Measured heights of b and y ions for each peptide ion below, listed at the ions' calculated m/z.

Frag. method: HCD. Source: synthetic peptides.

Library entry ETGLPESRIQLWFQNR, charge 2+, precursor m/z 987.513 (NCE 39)
1) mz 175.12 intens 97 [y1]
2) mz 231.10 intens 14 [b2]
3) mz 288.12 intens 84 [b3]
4) mz 289.16 intens 17 [y2]
5) mz 417.22 intens 19 [y3]
6) mz 564.29 intens 47 [y4]
7) mz 674.37 intens 100 [y10²⁺]
8) mz 750.37 intens 60 [y5]
9) mz 787.42 intens 44 [y12²⁺]
10) mz 843.96 intens 10 [y13²⁺]
11) mz 863.45 intens 46 [y6]
12) mz 870.43 intens 27 [b8]
13) mz 872.47 intens 19 [y14²⁺]
14) mz 922.99 intens 49 [y15²⁺]
15) mz 991.51 intens 58 [y7]
16) mz 1104.59 intens 68 [y8]
17) mz 1111.57 intens 10 [b10]
18) mz 1224.66 intens 18 [b11]
19) mz 1410.74 intens 26 [b12]
20) mz 1557.81 intens 19 [b13]
21) mz 1573.82 intens 8 [y12]
22) mz 1799.91 intens 15 [b15]

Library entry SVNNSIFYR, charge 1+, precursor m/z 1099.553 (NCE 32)
1) mz 175.12 intens 98 [y1]
2) mz 301.15 intens 13 [b3]
3) mz 338.18 intens 19 [y2]
4) mz 415.19 intens 28 [b4]
5) mz 502.23 intens 100 [b5]
6) mz 685.37 intens 15 [y5]
7) mz 762.38 intens 18 [b7]

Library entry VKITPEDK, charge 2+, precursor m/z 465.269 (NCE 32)
1) mz 147.11 intens 30 [y1]
2) mz 228.17 intens 31 [b2]
3) mz 262.14 intens 34 [y2]
4) mz 270.18 intens 13 [b5²⁺]
5) mz 341.25 intens 11 [b3]
6) mz 391.18 intens 5 [y3]
7) mz 415.73 intens 43 [y7²⁺]
8) mz 488.24 intens 100 [y4]
9) mz 589.28 intens 50 [y5]
10) mz 702.37 intens 91 [y6]
11) mz 830.46 intens 11 [y7]

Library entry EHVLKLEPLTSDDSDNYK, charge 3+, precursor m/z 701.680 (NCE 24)
1) mz 147.11 intens 18 [y1]
2) mz 267.11 intens 59 [b2]
3) mz 310.18 intens 6 [y2]
4) mz 366.18 intens 25 [b3]
5) mz 424.22 intens 10 [y3]
6) mz 425.25 intens 18 [b7²⁺]
7) mz 472.19 intens 12 [y8²⁺]
8) mz 473.77 intens 11 [b8²⁺]
9) mz 479.26 intens 11 [b4]
10) mz 522.71 intens 27 [y9²⁺]
11) mz 530.31 intens 55 [b9²⁺]
12) mz 539.25 intens 5 [y4]
13) mz 580.84 intens 45 [b10²⁺]
14) mz 607.36 intens 5 [b5]
15) mz 624.35 intens 9 [b11²⁺]
16) mz 626.28 intens 22 [y5]
17) mz 627.78 intens 100 [y11²⁺]
18) mz 681.87 intens 11 [b12²⁺]
19) mz 720.44 intens 7 [b6]
20) mz 739.38 intens 12 [b13²⁺]
21) mz 741.30 intens 24 [y6]
22) mz 782.90 intens 3 [b14²⁺]
23) mz 812.89 intens 23 [y14²⁺]
24) mz 840.41 intens 7 [b15²⁺]
25) mz 849.48 intens 34 [b7]
26) mz 856.33 intens 44 [y7]
27) mz 869.43 intens 51 [y15²⁺]
28) mz 897.43 intens 8 [b16²⁺]
29) mz 918.96 intens 75 [y16²⁺]
30) mz 943.36 intens 89 [y8]
31) mz 1044.41 intens 97 [y9]
32) mz 1059.62 intens 13 [b9]
33) mz 1157.50 intens 8 [y10]
34) mz 1254.55 intens 27 [y11]
35) mz 1383.59 intens 5 [y12]

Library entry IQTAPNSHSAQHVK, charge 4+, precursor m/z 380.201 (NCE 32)
1) mz 147.11 intens 64 [y1]
2) mz 242.15 intens 33 [b2]
3) mz 246.18 intens 29 [y2]
4) mz 343.20 intens 10 [b3]
5) mz 368.86 intens 33 [y10³⁺]
6) mz 383.24 intens 17 [y3]
7) mz 403.72 intens 19 [y7²⁺]
8) mz 447.23 intens 19 [y8²⁺]
9) mz 504.25 intens 32 [b10²⁺]
10) mz 504.25 intens 32 [y9²⁺]
11) mz 511.29 intens 9 [b5]
12) mz 511.30 intens 9 [y4]
13) mz 552.78 intens 100 [y10²⁺]
14) mz 582.34 intens 20 [y5]
15) mz 588.30 intens 13 [y11²⁺]
16) mz 669.37 intens 55 [y6]
17) mz 806.43 intens 15 [y7]
18) mz 893.46 intens 23 [y8]

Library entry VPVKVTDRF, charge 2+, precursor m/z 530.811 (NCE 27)
1) mz 166.09 intens 15 [y1]
2) mz 197.13 intens 22 [b2]
3) mz 296.20 intens 8 [b3]
4) mz 322.19 intens 7 [y2]
5) mz 383.22 intens 7 [y6²⁺]
6) mz 424.29 intens 9 [b4]
7) mz 481.28 intens 100 [y8²⁺]
8) mz 538.26 intens 13 [y4]
9) mz 637.33 intens 29 [y5]
10) mz 739.43 intens 7 [b7]
11) mz 765.43 intens 35 [y6]
12) mz 864.49 intens 21 [y7]
13) mz 961.55 intens 8 [y8]

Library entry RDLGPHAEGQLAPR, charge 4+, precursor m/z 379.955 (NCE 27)
1) mz 136.59 intens 5 [y2²⁺]
2) mz 172.11 intens 2 [y3²⁺]
3) mz 175.12 intens 25 [y1]
4) mz 221.62 intens 1 [b4²⁺]
5) mz 228.65 intens 1 [y4²⁺]
6) mz 272.17 intens 100 [y2]
7) mz 338.68 intens 25 [b6²⁺]
8) mz 343.21 intens 47 [y3]
9) mz 374.20 intens 21 [b7²⁺]
10) mz 385.22 intens 3 [b3]
11) mz 438.72 intens 34 [b8²⁺]
12) mz 442.24 intens 7 [b4]
13) mz 454.24 intens 1 [y13³⁺]
14) mz 456.29 intens 28 [y4]
15) mz 467.23 intens 45 [b9²⁺]
16) mz 531.26 intens 98 [b10²⁺]
17) mz 539.29 intens 4 [b5]
18) mz 587.80 intens 11 [b11²⁺]
19) mz 676.35 intens 13 [b6]
20) mz 747.39 intens 5 [b7]
21) mz 876.43 intens 1 [b8]
22) mz 933.45 intens 3 [b9]
23) mz 1061.51 intens 2 [b10]

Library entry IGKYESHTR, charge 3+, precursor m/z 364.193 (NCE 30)
1) mz 171.11 intens 6 [b2]
2) mz 175.12 intens 28 [y1]
3) mz 207.12 intens 7 [y3²⁺]
4) mz 250.63 intens 7 [y4²⁺]
5) mz 276.17 intens 16 [y2]
6) mz 315.15 intens 1 [y5²⁺]
7) mz 396.69 intens 16 [y6²⁺]
8) mz 413.23 intens 13 [y3]
9) mz 460.73 intens 9 [y7²⁺]
10) mz 489.24 intens 25 [y8²⁺]
11) mz 500.26 intens 45 [y4]
12) mz 629.30 intens 56 [y5]
13) mz 792.36 intens 100 [y6]

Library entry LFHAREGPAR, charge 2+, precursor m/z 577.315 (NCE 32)
1) mz 175.12 intens 85 [y1]
2) mz 398.22 intens 35 [b3]
3) mz 400.23 intens 100 [y4]
4) mz 447.24 intens 40 [y8²⁺]
5) mz 520.77 intens 20 [y9²⁺]
6) mz 529.27 intens 25 [y5]
7) mz 625.36 intens 12 [b5]
8) mz 754.40 intens 54 [b6]
9) mz 908.47 intens 9 [b8]
10) mz 979.51 intens 52 [b9]